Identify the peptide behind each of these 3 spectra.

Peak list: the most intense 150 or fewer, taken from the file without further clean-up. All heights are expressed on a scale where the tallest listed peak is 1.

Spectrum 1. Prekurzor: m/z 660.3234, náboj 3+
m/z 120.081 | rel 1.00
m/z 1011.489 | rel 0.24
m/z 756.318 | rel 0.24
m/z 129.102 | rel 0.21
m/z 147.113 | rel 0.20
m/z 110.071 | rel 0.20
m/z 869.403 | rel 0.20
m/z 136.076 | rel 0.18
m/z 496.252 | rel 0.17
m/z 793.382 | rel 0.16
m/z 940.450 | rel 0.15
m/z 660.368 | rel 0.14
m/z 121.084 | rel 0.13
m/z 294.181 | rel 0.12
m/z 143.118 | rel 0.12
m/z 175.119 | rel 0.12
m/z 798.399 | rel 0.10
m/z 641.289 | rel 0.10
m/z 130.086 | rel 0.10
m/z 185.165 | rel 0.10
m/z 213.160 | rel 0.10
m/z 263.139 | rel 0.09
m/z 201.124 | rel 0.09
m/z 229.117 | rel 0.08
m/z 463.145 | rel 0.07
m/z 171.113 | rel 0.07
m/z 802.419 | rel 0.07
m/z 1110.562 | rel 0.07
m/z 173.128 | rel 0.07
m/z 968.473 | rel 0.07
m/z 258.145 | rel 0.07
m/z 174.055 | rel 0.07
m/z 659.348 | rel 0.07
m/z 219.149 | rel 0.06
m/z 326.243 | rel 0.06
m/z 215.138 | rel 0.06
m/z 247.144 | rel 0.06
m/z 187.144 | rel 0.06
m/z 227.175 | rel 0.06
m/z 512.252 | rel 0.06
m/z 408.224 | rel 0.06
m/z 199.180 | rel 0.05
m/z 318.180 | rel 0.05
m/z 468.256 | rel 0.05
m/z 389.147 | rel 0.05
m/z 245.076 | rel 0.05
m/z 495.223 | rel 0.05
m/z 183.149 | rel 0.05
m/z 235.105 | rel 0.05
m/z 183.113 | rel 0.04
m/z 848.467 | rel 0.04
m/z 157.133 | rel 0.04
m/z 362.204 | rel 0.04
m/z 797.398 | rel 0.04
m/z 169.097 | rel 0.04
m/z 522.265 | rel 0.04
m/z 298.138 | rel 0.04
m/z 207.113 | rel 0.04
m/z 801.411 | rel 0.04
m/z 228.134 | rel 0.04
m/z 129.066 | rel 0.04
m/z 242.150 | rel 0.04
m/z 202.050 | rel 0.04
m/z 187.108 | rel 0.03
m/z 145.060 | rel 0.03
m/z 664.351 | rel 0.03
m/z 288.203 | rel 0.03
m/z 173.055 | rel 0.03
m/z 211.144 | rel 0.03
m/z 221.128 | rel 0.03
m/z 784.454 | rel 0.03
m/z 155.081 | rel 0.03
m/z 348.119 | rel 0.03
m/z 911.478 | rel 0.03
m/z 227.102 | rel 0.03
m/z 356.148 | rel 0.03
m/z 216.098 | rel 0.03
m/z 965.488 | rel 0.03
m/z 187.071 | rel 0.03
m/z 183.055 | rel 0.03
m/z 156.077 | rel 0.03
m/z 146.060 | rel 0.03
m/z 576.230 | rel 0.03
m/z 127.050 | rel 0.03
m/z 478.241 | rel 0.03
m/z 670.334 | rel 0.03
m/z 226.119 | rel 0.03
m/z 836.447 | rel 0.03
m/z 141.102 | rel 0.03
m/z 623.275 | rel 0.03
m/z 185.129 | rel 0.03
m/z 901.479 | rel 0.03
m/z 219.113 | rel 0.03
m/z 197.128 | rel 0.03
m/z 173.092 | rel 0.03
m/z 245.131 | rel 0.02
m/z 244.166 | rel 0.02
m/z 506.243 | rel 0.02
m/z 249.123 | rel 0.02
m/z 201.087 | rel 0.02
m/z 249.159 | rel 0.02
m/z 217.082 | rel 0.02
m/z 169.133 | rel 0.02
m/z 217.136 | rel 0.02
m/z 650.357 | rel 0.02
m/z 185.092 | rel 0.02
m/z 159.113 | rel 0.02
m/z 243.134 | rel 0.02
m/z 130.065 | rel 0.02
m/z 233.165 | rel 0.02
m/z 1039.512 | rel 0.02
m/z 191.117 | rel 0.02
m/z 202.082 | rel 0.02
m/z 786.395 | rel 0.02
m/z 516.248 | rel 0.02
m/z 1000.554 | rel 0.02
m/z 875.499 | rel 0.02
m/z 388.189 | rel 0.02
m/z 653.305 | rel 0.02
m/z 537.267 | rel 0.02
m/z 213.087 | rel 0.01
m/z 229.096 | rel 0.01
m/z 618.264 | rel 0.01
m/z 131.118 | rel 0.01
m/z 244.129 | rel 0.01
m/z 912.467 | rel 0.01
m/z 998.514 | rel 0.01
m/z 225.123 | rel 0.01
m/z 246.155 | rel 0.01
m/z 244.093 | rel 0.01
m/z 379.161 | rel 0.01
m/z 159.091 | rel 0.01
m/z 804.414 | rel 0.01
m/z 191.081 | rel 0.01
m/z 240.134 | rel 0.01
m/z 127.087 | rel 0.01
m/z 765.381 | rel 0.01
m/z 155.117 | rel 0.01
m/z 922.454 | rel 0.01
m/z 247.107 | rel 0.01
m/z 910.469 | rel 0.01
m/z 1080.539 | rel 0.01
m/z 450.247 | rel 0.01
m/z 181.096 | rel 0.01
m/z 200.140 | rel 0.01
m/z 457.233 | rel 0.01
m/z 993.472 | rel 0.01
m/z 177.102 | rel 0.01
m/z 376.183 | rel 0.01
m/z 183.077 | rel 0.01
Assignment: SGTIHPAEFAVLDEW[Dioxidation]FK
Confidence in the match: 0.90
Modified residues: dioxidation on W15; Calculated monoisotopic mass: 1977.9472 Da; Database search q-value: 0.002
Explained peaks: imm(F) at 120.081 | b10+ at 1011.489 | y5+ at 756.318 | y1-H2O+ at 129.102 | y1+ at 147.113 | imm(H) at 110.071 | y6+ at 869.403 | b5+ at 496.252 | b8+ at 793.382 | b9+ at 940.450 | imm(F) 13C at 121.084 | y2+ at 294.181 | int AV-CO at 143.118 | y4+ at 641.289 | y1-NH3+ at 130.086 | int VL-CO at 185.165 | int VL at 213.160 | int LD-CO at 201.124 | int LD at 229.117 | int DEW[Dioxidation] at 463.145 | int AV at 171.113 | b11+ at 1110.562 | y7+ at 968.473 | int TI at 215.138 | int TI-CO at 187.144 | y3+ at 512.252 | int FAV at 318.180 | a5+ at 468.256 | int DE at 245.076 | y3-NH3+ at 495.223 | int PA at 169.097 | int PAE at 298.138 | b2+ at 145.060 | int EW[Dioxidation] at 348.119 | int LDEW[Dioxidation] at 576.230 | b2-H2O+ at 127.050 | b5-H2O+ at 478.241 | int PA-CO at 141.102 | y4-H2O+ at 623.275 | int FA at 219.113 | int TI-H2O at 197.128 | int AE-CO at 173.092 | b10++ at 506.243 | int AE at 201.087 | int DE-CO at 217.082 | y8+ at 1039.512 | int FA-CO at 191.117 | int PAEFA at 516.248 | b8-H2O++ at 388.189 | imm(W) at 159.091 | b10-H2O+ at 993.472 | int AE-H2O at 183.077

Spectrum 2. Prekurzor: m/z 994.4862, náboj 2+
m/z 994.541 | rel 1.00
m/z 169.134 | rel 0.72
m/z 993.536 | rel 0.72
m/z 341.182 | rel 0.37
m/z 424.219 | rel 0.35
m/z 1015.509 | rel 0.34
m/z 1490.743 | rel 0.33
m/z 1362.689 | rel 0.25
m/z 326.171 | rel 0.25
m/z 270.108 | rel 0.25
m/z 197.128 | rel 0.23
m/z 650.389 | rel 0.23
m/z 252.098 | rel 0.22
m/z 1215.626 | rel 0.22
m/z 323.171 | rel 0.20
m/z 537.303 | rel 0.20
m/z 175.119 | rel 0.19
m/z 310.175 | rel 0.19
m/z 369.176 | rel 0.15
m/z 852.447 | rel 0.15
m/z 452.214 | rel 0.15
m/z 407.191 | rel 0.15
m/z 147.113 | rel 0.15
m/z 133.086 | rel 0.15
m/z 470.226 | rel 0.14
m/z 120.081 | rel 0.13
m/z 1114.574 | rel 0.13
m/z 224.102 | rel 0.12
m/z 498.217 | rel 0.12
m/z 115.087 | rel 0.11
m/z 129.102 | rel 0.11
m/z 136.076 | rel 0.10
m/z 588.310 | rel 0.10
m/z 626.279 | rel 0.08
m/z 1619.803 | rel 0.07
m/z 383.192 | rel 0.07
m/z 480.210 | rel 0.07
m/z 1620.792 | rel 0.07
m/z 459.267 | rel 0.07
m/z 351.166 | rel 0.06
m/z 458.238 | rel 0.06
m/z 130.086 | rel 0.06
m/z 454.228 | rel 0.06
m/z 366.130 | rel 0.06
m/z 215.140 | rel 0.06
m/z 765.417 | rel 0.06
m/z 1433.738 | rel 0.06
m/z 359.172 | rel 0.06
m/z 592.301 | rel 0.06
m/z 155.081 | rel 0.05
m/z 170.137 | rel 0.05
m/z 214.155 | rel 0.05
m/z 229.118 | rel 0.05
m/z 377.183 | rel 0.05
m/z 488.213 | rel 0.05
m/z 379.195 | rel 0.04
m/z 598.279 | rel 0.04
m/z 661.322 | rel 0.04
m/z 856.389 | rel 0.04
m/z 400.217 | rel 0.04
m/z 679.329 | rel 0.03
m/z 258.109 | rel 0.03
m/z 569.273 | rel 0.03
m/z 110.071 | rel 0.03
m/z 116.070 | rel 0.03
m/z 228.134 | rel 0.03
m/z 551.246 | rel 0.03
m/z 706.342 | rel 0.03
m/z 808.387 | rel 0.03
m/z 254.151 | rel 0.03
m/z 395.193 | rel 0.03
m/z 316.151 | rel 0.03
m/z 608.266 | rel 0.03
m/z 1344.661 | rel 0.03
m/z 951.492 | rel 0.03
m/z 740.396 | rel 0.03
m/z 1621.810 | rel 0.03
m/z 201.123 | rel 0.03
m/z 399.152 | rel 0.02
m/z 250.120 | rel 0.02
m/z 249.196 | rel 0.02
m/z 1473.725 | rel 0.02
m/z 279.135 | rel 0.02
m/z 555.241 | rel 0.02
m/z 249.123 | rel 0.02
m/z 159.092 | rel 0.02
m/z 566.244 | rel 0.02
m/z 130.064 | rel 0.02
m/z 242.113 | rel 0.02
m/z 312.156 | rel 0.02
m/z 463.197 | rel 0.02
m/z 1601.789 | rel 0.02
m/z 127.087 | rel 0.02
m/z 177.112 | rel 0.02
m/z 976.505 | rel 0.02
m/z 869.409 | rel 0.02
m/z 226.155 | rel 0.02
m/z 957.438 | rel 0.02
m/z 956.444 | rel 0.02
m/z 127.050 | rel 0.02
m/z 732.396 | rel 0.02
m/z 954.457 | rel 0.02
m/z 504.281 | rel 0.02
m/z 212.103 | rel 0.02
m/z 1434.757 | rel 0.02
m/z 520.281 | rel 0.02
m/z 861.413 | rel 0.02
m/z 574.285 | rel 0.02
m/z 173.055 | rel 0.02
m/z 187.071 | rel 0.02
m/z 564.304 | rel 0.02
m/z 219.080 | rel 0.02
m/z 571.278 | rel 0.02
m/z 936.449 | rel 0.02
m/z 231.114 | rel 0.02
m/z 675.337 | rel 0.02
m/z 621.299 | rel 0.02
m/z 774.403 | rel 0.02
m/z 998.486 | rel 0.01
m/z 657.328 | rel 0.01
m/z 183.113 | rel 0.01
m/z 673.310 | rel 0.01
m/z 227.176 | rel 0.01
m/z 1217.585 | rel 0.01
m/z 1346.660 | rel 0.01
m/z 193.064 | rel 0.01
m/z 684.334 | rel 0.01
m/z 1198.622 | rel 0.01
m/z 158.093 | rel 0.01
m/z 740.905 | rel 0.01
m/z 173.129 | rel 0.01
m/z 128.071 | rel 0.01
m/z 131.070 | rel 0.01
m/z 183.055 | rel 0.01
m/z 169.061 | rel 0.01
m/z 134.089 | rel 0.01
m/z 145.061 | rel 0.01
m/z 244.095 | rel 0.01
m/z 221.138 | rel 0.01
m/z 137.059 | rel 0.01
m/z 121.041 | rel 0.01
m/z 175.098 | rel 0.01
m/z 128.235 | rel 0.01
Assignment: N[Deamidated]GPVEGAFTVYSDLLNYK
Confidence in the match: 0.98
Modified residues: deamidation on N1; Calculated monoisotopic mass: 1986.9575 Da; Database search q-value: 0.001
Explained peaks: int PV-CO at 169.134 | a4+ at 341.182 | y3+ at 424.219 | y8+ at 1015.509 | y13+ at 1490.743 | y11+ at 1362.689 | int PVE at 326.171 | b3+ at 270.108 | int PV at 197.128 | y5+ at 650.389 | b3-H2O+ at 252.098 | y10+ at 1215.626 | y4+ at 537.303 | y2+ at 310.175 | b4+ at 369.176 | y7+ at 852.447 | y3-NH3+ at 407.191 | y1+ at 147.113 | a5+ at 470.226 | imm(F) at 120.081 | y9+ at 1114.574 | b5+ at 498.217 | y1-H2O+ at 129.102 | imm(Y) at 136.076 | b7+ at 626.279 | y14+ at 1619.803 | int GPVE at 383.192 | b5-H2O+ at 480.210 | b4-H2O+ at 351.166 | y1-NH3+ at 130.086 | int PVEGA at 454.228 | int YSD at 366.130 | y6+ at 765.417 | y12+ at 1433.738 | int GP at 155.081 | int PV-CO 13C at 170.137 | int VE at 229.118 | int GAFT at 377.183 | a7+ at 598.279 | b9-H2O+ at 856.389 | int EGA at 258.109 | int LN at 228.134 | int GPV at 254.151 | int SDL at 316.151 | b7-H2O+ at 608.266 | int TV at 201.123 | y13-NH3+ at 1473.725 | b6+ at 555.241 | int FT at 249.123 | a3+ at 242.113 | y14-H2O+ at 1601.789 | int GP-CO at 127.087 | b10-NH3+ at 956.444 | int LLNY at 504.281 | y4-NH3+ at 520.281 | b2+ at 173.055 | int EG at 187.071 | int FT-H2O at 231.114 | y8-NH3+ at 998.486 | int TV-H2O at 183.113 | int LL at 227.176 | int TV-CO at 173.129 | int EG-H2O at 169.061 | a2+ at 145.061

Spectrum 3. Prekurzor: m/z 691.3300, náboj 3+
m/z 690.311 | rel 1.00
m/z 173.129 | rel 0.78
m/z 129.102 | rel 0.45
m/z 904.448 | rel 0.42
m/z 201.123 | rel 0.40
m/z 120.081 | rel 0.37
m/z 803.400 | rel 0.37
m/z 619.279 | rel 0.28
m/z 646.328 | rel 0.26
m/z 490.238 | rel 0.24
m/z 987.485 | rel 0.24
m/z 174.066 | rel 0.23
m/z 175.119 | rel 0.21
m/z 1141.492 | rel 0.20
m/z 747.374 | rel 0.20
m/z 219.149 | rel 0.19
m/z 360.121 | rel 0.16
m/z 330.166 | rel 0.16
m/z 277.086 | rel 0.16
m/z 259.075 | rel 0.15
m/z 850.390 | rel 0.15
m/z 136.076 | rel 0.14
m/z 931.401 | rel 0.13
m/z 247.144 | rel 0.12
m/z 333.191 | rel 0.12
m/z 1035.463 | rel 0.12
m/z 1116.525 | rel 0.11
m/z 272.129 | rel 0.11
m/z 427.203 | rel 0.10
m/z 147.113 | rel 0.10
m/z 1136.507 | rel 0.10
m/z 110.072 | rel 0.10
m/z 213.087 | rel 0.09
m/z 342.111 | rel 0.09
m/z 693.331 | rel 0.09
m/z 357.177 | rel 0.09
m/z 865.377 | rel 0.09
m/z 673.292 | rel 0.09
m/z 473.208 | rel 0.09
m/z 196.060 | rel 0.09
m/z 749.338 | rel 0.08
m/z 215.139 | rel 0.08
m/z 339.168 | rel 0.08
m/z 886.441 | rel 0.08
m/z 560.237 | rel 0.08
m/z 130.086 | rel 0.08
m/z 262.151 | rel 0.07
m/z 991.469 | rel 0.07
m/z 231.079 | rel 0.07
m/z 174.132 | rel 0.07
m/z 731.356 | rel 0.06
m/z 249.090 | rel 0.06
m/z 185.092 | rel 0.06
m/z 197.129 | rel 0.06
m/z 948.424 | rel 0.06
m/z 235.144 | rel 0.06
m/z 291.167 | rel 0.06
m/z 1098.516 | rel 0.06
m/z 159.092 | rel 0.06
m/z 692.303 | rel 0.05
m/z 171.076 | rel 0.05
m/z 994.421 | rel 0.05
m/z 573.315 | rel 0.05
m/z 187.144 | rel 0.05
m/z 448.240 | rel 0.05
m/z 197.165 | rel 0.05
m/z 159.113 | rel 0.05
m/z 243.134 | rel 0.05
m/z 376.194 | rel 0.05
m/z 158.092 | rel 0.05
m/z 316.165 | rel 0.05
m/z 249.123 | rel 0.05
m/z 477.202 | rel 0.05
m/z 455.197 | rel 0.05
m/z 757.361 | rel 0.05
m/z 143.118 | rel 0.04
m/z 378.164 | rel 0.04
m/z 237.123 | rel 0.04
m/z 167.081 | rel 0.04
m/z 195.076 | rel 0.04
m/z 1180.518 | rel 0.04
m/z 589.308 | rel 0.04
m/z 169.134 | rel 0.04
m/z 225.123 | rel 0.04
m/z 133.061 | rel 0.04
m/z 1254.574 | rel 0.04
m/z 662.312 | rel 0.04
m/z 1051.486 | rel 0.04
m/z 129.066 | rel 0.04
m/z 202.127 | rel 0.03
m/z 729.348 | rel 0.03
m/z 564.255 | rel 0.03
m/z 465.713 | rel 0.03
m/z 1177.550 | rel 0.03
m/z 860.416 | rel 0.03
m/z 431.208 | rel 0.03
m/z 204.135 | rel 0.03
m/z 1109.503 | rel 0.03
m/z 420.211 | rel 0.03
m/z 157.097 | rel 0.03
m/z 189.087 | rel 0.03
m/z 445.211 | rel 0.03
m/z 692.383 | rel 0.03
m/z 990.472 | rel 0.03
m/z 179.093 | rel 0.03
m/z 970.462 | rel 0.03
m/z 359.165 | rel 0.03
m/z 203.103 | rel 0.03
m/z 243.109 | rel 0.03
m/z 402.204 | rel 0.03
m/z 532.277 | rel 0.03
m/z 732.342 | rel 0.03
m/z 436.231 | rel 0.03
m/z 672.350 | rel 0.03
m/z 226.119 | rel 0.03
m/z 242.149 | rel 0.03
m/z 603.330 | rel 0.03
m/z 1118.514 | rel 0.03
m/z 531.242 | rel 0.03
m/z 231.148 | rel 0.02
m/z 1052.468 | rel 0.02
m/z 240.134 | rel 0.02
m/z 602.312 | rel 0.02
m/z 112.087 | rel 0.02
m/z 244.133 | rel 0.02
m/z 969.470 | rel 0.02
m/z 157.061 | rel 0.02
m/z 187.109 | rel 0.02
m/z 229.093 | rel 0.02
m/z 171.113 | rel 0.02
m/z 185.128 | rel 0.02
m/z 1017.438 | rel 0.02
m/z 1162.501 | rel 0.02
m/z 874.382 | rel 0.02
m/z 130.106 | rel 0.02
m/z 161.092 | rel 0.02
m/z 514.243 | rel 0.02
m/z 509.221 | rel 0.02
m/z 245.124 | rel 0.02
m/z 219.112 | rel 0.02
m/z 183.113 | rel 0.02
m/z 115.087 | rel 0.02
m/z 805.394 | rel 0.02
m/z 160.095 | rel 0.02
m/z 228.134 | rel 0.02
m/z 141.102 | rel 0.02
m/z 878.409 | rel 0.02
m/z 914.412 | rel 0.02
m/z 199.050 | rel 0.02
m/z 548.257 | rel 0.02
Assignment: KSETGVEFSSGITSNQESGK
Confidence in the match: 0.90
Modified residues: none; Calculated monoisotopic mass: 2070.9706 Da; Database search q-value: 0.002; Termini: one end was not made by the enzyme
Explained peaks: y1-H2O+ at 129.102 | imm(F) at 120.081 | y8+ at 850.390 | b10-NH3+ at 1035.463 | y1+ at 147.113 | b7-H2O++ at 357.177 | y7+ at 749.338 | y1-NH3+ at 130.086 | b7+ at 731.356 | b9-NH3+ at 948.424 | y3+ at 291.167 | y6+ at 662.312 | b8-H2O+ at 860.416 | b8-NH3++ at 431.208 | y2+ at 204.135 | b11+ at 1109.503 | y4+ at 420.211 | y4-H2O+ at 402.204 | y5-NH3+ at 531.242 | b6+ at 602.312 | y2-NH3+ at 187.109 | y1-H2O+ 13C at 130.106

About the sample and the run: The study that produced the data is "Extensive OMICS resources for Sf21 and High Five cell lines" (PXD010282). Species in the dataset: Spodoptera frugiperda and Trichoplusia ni. Proteins were proteolysed with trypsin. Peaks come from MaxQuant's processed lists, in which most multiply charged fragments are given as 1+.